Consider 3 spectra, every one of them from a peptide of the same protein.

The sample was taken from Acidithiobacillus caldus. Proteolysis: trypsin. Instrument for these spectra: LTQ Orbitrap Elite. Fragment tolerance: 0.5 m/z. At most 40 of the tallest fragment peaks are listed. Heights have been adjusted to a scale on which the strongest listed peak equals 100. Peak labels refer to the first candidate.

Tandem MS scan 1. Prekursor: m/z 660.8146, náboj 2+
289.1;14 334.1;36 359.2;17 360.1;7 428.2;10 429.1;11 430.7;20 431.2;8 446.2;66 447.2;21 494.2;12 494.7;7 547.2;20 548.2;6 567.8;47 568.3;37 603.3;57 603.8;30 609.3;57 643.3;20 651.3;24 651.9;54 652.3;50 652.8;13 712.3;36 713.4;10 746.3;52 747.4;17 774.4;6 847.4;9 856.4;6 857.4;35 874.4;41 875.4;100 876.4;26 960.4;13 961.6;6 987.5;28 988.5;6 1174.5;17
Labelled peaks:
  875.4 b7
  446.2 y4
  603.3 y10++
  609.3 y5
  651.9 parent-H2O++
  746.3 y6
  567.8 y9++
  874.4 y7
  334.1 b3
  712.3 b6
  857.4 b7-H2O or y7-NH3
  987.5 y8
  876.4 b7 isotope
  447.2 b4
  747.4 y6 isotope
  1174.5 b10
  494.2 y8++
  429.1 y4-NH3 or b4-H2O
  428.2 y4-H2O
  713.4 b6 isotope
  847.4 a7
  988.5 y8 isotope
  856.4 y7-H2O
Best match: DAFLQHYPSDK, probability 99%

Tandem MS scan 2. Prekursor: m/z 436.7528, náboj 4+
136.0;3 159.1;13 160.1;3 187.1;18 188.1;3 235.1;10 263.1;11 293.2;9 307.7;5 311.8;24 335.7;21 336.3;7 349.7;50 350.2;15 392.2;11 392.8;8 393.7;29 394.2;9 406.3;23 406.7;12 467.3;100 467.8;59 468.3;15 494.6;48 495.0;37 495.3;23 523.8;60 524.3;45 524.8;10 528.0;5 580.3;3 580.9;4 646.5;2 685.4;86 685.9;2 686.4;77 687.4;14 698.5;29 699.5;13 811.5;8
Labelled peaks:
  467.3 y8++
  523.8 y9++
  349.7 y9+++ or b6++
  494.6 y13+++
  698.5 b6
  393.7 y7++
  311.8 y8+++
  406.3 b7++
  699.5 b6 isotope
  263.1 b2
  235.1 a2
  293.2 b5++
  811.5 b7
  307.7 y5++
  580.3 y10++
Best match: YVKPPLIFGDVSRPR, probability 99%

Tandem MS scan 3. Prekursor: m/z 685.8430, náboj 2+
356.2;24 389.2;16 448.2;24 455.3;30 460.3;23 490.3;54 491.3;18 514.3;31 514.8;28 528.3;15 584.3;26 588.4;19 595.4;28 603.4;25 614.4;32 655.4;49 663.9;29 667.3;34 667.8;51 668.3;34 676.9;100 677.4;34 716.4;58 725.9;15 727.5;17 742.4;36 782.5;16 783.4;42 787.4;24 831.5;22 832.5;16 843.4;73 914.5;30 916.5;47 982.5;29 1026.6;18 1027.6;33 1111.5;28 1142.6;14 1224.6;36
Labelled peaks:
  676.9 parent-H2O++
  843.4 y7
  742.4 y6
  1027.6 y9
  514.3 y9++
  914.5 y8
  595.4 y5
  448.2 y4
  528.3 b5
  1142.6 y10
Best match: EVDLATFFAMAR, probability 99%

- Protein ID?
  5-methyltetrahydropteroyltriglutamate--homocysteine methyltransferase (metE, A0A1E7YXM6).

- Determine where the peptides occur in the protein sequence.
  EVDLATFFAMAR (89-100), DAFLQHYPSDK (298-308), YVKPPLIFGDVSRPR (545-559).

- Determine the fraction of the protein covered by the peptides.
  Coverage 5% (38/783 residues).